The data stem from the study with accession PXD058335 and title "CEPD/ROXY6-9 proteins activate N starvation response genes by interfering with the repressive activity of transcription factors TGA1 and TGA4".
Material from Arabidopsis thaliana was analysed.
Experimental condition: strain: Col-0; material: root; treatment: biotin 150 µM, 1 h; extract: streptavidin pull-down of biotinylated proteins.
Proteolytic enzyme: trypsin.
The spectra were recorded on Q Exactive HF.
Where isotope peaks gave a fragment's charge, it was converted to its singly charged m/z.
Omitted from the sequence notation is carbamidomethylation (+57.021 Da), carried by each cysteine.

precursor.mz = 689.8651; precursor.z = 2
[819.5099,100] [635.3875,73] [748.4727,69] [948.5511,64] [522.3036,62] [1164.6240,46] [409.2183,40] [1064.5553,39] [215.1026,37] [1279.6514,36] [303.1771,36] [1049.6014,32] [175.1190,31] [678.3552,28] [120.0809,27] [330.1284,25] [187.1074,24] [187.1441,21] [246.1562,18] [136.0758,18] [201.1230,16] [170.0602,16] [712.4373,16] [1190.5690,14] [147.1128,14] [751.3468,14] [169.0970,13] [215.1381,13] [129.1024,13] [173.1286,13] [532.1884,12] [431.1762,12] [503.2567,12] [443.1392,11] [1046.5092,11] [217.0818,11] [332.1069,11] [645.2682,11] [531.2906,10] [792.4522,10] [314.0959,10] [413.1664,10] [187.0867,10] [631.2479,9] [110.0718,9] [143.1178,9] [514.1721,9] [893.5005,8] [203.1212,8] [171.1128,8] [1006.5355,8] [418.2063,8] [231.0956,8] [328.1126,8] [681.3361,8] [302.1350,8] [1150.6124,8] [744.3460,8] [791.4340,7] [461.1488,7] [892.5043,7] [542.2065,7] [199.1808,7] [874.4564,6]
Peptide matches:
* VDDTEALILYAR 99%
Calculated monoisotopic mass: 1377.7140 Da
Error: +1.2 ppm
Share of listed intensity explained: 60%
Precursor neutral mass: 1377.716 Da
Identified fragments: 136.0758 = imm. Y, 175.1190 = y1, 187.1074 = a2, 215.1026 = b2, 217.0818 = int DT, 231.0956 = int TE, 246.1562 = y2, 302.1350 = a3, 314.0959 = int DDT-H2O, 330.1284 = b3, 332.1069 = int DDT, 409.2183 = y3, 413.1664 = b4-H2O, 431.1762 = b4, 461.1488 = int DDTE, 522.3036 = y4, 542.2065 = b5-H2O, 635.3875 = y5, 744.3460 = b7, 748.4727 = y6, 819.5099 = y7, 948.5511 = y8, 1049.6014 = y9, 1164.6240 = y10, 1279.6514 = y11